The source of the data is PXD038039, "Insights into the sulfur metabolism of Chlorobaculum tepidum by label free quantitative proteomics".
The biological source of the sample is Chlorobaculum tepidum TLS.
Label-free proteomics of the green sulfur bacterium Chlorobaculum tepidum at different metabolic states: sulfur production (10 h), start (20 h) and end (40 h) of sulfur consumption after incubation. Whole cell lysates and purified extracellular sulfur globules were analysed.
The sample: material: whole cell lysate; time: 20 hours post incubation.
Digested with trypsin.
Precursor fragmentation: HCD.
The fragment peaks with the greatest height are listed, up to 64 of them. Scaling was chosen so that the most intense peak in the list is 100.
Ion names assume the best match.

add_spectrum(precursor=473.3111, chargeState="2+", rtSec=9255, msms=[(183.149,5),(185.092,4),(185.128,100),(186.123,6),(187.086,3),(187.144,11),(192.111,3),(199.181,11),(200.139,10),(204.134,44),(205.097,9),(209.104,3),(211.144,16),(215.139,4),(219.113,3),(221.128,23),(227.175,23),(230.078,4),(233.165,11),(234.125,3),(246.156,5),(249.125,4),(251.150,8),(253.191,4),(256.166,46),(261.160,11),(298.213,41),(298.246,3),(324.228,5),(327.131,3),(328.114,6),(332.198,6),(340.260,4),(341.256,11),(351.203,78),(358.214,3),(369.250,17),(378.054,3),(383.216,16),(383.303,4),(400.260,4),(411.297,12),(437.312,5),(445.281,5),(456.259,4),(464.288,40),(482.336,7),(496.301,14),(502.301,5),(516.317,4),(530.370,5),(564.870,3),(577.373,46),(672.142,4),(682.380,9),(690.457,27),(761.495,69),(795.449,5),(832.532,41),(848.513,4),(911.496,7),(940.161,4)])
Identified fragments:
204.13 y(2) +GK
351.20 y(3) +F
464.29 y(4) +L
577.37 y(5) +L
690.46 y(6) +L
761.50 y(7) +A
832.53 y(8) +A
185.13 b(2) +LA
256.17 b(3) +A
369.25 b(4) +L
482.34 b(5) +L
186.12 y(2)-H2O
341.26 a(4)
199.18 internal LL-CO
205.10 internal FG
227.18 internal LL
233.17 internal LF-CO
261.16 internal LF
298.21 internal ALL
340.26 internal LLL
411.30 internal ALLL
Peptide matches: {"LAALLLFGK": "secure"}
Mods: none
Calculated monoisotopic mass: 944.6059 Da
Error: +1.9 ppm
Explained intensity: 73%
Bond coverage: 7 of 8
Protein match: Schlafen AlbA-2 domain-containing protein (CT0676, Q8KEL2)
Location: 217-225